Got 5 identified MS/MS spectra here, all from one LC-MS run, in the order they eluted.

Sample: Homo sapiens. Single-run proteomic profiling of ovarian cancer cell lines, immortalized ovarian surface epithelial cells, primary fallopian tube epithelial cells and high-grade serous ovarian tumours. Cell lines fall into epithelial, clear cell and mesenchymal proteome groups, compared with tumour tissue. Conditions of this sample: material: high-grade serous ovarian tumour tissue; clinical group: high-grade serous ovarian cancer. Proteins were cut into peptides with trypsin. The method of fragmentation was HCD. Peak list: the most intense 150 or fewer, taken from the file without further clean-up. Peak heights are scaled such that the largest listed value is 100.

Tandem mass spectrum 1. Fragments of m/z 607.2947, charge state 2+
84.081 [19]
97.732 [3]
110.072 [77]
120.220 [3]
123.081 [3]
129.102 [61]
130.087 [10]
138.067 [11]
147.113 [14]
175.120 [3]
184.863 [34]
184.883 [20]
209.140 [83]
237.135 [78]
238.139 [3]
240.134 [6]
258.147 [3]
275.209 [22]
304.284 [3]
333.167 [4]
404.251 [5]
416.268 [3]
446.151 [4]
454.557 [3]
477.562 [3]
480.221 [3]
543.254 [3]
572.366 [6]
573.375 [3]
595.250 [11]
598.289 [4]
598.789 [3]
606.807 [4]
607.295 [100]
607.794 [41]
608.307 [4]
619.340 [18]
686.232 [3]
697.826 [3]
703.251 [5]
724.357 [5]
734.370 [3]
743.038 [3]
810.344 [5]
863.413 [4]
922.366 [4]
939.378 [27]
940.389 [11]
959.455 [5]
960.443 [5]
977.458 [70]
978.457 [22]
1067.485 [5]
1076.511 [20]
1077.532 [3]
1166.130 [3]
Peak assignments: 147.113 = y1 +K; 275.209 = y2 +K; 404.251 = y3 +E; 619.340 = y5 +SQ; 734.370 = y6 +D; 863.413 = y7 +E; 977.458 = y8 +N; 1076.511 = y9 +V; 237.135 = b2 +HV; 480.221 = b4 +NE; 595.250 = b5 +D; 810.344 = b7 +SQ; 939.378 = b8 +E; 1067.485 = b9 +K; 129.102 = y1-H2O; 130.087 = y1-NH3; 959.455 = y8-H2O; 333.167 = b3-H2O; 922.366 = b8-NH3; 209.140 = a2; 598.289 = precursor-H2O++; 607.295 = precursor++; 240.134 = internal-EK-H2O; 258.147 = internal-EK; 446.151 = internal-NEDS; 84.081 = immonium K-NH3; 110.072 = immonium H; 238.139 = b2 iso1; 598.789 = precursor-H2O++ iso1; 607.794 = precursor++ iso1; 940.389 = b8 iso1; 978.457 = y8 iso1
Likeliest peptide: HVNEDSQEKK (prob. 99%)
Formula: C49H80N16O20; Calculated mass: 1212.5735 Da; Explained intensity: 85%; Protein's organism: Homo sapiens; Observed mass: 1212.575 Da

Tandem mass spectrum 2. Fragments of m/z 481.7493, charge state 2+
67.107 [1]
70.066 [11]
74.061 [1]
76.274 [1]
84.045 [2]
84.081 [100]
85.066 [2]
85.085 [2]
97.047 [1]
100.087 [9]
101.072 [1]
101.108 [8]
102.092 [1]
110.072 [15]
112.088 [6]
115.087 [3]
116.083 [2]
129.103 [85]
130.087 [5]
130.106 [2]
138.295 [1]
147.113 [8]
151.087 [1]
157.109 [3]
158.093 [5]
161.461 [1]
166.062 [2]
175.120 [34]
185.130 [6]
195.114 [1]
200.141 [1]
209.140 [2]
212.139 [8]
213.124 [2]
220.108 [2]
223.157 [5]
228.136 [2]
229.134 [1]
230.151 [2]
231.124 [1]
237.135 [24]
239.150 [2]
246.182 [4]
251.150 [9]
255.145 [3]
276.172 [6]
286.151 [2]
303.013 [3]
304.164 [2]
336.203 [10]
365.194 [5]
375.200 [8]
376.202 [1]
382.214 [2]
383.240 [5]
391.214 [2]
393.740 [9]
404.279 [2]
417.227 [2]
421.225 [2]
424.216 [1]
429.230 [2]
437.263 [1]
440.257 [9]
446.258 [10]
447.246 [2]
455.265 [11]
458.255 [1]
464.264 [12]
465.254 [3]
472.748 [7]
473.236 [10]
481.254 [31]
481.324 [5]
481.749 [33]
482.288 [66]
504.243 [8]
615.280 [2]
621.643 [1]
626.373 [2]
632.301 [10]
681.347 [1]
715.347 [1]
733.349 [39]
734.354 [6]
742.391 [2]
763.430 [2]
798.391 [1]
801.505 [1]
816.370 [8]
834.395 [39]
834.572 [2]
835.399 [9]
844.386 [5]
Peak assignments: 175.120 = y1 +R; 304.164 = y2 +E; 375.200 = y3 +A; 504.243 = y4 +E; 632.301 = y5 +Q; 733.349 = y6 +T; 834.395 = y7 +T; 230.151 = b2 +KT; 157.109 = y1-H2O; 158.093 = y1-NH3; 286.151 = y2-H2O; 615.280 = y5-NH3; 715.347 = y6-H2O; 212.139 = b2-H2O; 213.124 = b2-NH3; 101.108 = a1; 472.748 = precursor-H2O++; 473.236 = precursor-NH3++; 481.749 = precursor++; 74.061 = immonium T; 84.045 = immonium E-H2O; 84.081 = immonium K-NH3; 101.072 = immonium Q; 112.088 = immonium R-NH3; 85.085 = immonium K-NH3 iso1; 376.202 = y3 iso1; 734.354 = y6 iso1; 835.399 = y7 iso1
Likeliest peptide: KTTQEAER (prob. 99%)
Formula: C38H67N13O16; Calculated mass: 961.4829 Da; Explained intensity: 44%; Protein's organism: Homo sapiens; Observed mass: 961.484 Da

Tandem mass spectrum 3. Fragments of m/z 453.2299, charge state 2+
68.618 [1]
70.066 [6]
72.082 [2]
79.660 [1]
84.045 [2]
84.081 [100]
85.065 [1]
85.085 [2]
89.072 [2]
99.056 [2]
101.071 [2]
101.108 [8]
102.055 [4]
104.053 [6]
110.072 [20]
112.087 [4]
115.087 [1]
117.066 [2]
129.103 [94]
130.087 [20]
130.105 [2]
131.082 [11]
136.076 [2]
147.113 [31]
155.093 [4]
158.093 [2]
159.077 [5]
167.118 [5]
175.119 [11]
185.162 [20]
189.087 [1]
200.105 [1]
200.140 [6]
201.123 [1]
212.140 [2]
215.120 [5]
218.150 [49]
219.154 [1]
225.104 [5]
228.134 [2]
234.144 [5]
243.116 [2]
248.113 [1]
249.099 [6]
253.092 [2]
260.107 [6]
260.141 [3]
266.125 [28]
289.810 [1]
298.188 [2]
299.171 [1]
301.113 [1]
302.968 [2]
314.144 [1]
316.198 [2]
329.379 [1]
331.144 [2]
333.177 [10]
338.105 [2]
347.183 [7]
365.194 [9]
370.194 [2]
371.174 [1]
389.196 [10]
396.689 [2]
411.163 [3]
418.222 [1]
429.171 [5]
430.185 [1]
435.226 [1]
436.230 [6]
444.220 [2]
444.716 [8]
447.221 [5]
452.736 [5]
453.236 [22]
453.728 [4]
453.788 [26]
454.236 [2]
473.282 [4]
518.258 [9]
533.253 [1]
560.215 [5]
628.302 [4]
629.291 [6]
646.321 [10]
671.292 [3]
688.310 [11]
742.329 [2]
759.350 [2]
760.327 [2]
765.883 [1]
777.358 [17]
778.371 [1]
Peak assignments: 147.113 = y1 +K; 218.150 = y2 +A; 333.177 = y3 +N[Deamidated]; 447.221 = y4 +N; 518.258 = y5 +A; 646.321 = y6 +Q; 777.358 = y7 +M; 260.141 = b2 +KM; 688.310 = b6; 759.350 = b7 +A; 129.103 = y1-H2O; 130.087 = y1-NH3; 200.140 = y2-H2O; 201.123 = y2-NH3; 629.291 = y6-NH3; 760.327 = y7-NH3; 243.116 = b2-NH3; 370.194 = b3-H2O; 371.174 = b3-NH3; 101.108 = a1; 444.220 = precursor-H2O++; 444.716 = precursor-NH3++; 301.113 = internal-ANN[Deamidated]; 314.144 = internal-QAN; 331.144 = internal-MQA; 429.171 = internal-QANN[Deamidated]; 84.045 = immonium Q-NH3; 84.081 = immonium K-NH3; 101.071 = immonium Q; 104.053 = immonium M; 85.085 = immonium K-NH3 iso1; 130.105 = y1-H2O iso1; 219.154 = y2 iso1
Likeliest peptide: KMQANN[Deamidated]AK (prob. 99%)
Formula: C36H64N12O13S; Calculated mass: 904.4437 Da; Explained intensity: 58%; Protein's organism: Homo sapiens; Observed mass: 904.445 Da

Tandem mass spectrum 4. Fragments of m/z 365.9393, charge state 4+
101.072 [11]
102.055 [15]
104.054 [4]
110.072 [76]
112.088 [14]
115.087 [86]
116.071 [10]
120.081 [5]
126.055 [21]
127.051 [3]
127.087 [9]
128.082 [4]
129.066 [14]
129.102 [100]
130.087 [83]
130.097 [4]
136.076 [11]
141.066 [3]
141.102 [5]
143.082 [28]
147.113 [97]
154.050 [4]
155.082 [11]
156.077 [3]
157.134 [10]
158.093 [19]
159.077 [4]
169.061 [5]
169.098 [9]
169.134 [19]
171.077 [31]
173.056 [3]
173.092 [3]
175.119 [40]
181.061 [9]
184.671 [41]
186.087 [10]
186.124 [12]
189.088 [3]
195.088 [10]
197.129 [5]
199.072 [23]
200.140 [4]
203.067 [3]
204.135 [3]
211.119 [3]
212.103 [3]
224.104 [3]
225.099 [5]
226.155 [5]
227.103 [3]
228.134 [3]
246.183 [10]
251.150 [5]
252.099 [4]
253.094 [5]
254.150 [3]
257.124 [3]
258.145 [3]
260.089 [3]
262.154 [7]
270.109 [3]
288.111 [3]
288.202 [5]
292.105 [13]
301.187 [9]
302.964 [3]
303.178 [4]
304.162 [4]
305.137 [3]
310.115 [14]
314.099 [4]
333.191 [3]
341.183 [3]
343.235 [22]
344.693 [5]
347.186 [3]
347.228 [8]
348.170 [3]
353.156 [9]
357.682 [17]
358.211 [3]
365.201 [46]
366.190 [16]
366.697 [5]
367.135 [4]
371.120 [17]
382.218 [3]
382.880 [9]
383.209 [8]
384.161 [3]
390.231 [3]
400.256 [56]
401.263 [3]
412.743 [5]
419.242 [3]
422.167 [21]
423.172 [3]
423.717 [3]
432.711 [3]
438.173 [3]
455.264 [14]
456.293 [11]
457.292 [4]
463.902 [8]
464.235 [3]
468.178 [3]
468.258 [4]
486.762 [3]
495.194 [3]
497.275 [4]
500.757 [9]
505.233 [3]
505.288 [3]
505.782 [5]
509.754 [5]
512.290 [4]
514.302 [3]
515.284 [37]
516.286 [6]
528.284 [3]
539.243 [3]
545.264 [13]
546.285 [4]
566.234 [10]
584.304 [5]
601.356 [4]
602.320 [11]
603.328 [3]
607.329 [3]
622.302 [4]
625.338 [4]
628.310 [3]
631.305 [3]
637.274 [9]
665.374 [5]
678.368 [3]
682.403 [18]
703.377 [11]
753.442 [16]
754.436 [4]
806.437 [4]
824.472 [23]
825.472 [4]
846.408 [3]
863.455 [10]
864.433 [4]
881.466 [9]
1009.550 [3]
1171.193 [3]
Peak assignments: 147.113 = y1 +K; 204.135 = y2 +G; 301.187 = y3 +P; 358.211 = y4 +G; 455.264 = y5 +P; 228.134 = y5++; 682.403 = y7 +AR; 753.442 = y8 +A; 824.472 = y9 +A; 412.743 = y9++; 1009.550 = y11 +GQ; 505.288 = y11++; 382.880 = y12+++ +H; 463.902 = y15+++ +AGD; 143.082 = b2 +AA; 637.274 = b7; 129.102 = y1-H2O; 130.087 = y1-NH3; 186.124 = y2-H2O; 341.183 = y4-NH3; 665.374 = y7-NH3; 333.191 = y7-NH3++; 468.258 = y10-NH3++; 115.087 = a2; 212.103 = internal-GPG; 257.124 = internal-GQA; 310.115 = internal-GDH; 367.135 = internal-GDHG; 438.173 = internal-DHGQ; 101.072 = immonium Q; 110.072 = immonium H; 112.088 = immonium R-NH3; 464.235 = y15+++ iso1; 825.472 = y9 iso1
Likeliest peptide: AAGDHGQAAARPGPGK (prob. 99%)
Formula: C60H97N23O20; Calculated mass: 1459.7280 Da; Explained intensity: 41%; Protein's organism: Homo sapiens; Observed mass: 1459.728 Da

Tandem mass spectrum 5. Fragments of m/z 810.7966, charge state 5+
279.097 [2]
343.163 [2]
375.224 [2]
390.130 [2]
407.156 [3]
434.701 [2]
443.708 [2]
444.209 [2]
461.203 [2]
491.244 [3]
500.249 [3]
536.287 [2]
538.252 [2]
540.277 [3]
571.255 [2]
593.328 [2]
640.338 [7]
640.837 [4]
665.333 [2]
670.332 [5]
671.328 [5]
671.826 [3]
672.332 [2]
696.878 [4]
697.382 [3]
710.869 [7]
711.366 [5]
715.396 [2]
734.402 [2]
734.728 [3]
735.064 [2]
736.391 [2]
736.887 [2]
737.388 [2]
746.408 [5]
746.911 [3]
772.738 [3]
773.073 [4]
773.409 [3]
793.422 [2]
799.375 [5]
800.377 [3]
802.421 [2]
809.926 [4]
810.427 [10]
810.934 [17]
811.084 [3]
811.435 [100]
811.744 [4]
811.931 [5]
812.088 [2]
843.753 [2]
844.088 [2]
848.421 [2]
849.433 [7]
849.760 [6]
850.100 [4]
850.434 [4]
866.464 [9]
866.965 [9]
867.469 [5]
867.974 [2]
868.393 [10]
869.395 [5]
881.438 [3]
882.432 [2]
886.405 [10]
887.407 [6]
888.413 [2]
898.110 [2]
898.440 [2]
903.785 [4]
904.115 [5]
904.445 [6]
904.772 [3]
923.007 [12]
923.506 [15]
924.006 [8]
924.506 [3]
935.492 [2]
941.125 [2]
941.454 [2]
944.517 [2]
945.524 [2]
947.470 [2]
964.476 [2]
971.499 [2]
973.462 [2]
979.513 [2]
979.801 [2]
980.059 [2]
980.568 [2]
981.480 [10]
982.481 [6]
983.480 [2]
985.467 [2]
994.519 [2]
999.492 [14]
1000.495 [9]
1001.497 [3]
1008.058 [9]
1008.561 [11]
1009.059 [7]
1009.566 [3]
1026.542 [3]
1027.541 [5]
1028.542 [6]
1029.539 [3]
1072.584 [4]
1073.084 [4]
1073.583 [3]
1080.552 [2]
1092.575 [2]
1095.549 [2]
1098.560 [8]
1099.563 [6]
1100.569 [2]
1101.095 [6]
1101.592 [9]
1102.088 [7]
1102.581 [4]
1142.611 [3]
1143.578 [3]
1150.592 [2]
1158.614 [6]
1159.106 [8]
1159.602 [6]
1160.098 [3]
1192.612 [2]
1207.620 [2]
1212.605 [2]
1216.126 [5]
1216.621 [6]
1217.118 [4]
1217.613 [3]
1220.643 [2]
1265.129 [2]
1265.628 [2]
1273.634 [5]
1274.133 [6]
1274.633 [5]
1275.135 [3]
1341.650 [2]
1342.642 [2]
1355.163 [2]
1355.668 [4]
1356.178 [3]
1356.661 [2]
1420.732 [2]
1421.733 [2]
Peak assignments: 538.252 = y4; 881.438 = y7 +TNK; 994.519 = y8 +L; 736.391 = y12++; 540.277 = y13+++ +F; 866.464 = y14++ +L; 923.007 = y15++ +I; 1008.058 = y17++ +GI; 1072.584 = y18++ +E; 715.396 = y18+++; 1101.095 = y19++ +G; 734.402 = y19+++; 1158.614 = y20++ +N[Deamidated]; 772.738 = y20+++; 1216.126 = y21++ +D; 1273.634 = y22++ +D; 849.433 = y22+++; 1355.163 = y23++ +Y; 903.785 = y23+++; 670.332 = b6; 799.375 = b7 +E; 886.405 = b8 +S; 443.708 = b8++; 999.492 = b9 +L; 500.249 = b9++; 1098.560 = b10 +V; 1212.605 = b11 +N; 1341.650 = b12 +E; 671.328 = b12++; 1092.575 = y19-NH3++; 1207.620 = y21-NH3++; 1265.129 = y22-NH3++; 868.393 = b8-H2O; 434.701 = b8-H2O++; 981.480 = b9-H2O; 491.244 = b9-H2O++; 1080.552 = b10-H2O; 971.499 = a9; 279.097 = internal-YD; 343.163 = internal-NVE; 407.156 = internal-NEY; 444.209 = internal-TNVE; 536.287 = internal-PSHLT; 671.826 = b12++ iso1; 672.332 = b12++ iso2; 736.887 = y12++ iso1; 737.388 = y12++ iso2; 773.073 = y20+++ iso1; 773.409 = y20+++ iso2; 800.377 = b7 iso1; 849.760 = y22+++ iso1; 850.100 = y22+++ iso2; 850.434 = y22+++ iso3; 866.965 = y14++ iso1; 867.469 = y14++ iso2; 867.974 = y14++ iso3; 869.395 = b8-H2O iso1; 887.407 = b8 iso1; 888.413 = b8 iso2; 904.115 = y23+++ iso1; 904.445 = y23+++ iso2; 904.772 = y23+++ iso3; 923.506 = y15++ iso1; 924.006 = y15++ iso2; 924.506 = y15++ iso3; 982.481 = b9-H2O iso1; 983.480 = b9-H2O iso2; 1000.495 = b9 iso1; 1001.497 = b9 iso2; 1008.561 = y17++ iso1; 1009.059 = y17++ iso2; 1009.566 = y17++ iso3; 1073.084 = y18++ iso1; 1073.583 = y18++ iso2; 1099.563 = b10 iso1; 1100.569 = b10 iso2; 1101.592 = y19++ iso1; 1102.088 = y19++ iso2; 1102.581 = y19++ iso3; 1159.106 = y20++ iso1; 1159.602 = y20++ iso2; 1160.098 = y20++ iso3; 1216.621 = y21++ iso1; 1217.118 = y21++ iso2; 1217.613 = y21++ iso3; 1265.628 = y22-NH3++ iso1; 1274.133 = y22++ iso1; 1274.633 = y22++ iso2; 1275.135 = y22++ iso3; 1342.642 = b12 iso1; 1355.668 = y23++ iso1; 1356.178 = y23++ iso2
Likeliest peptide: FAHTNVESLVNEYDDN[Deamidated]GEGIILFRPSHLTNKFEDK (prob. 99%)
Formula: C180H269N47O60; Calculated mass: 4048.9443 Da; Explained intensity: 61%; Protein's organism: Homo sapiens; Observed mass: 4048.947 Da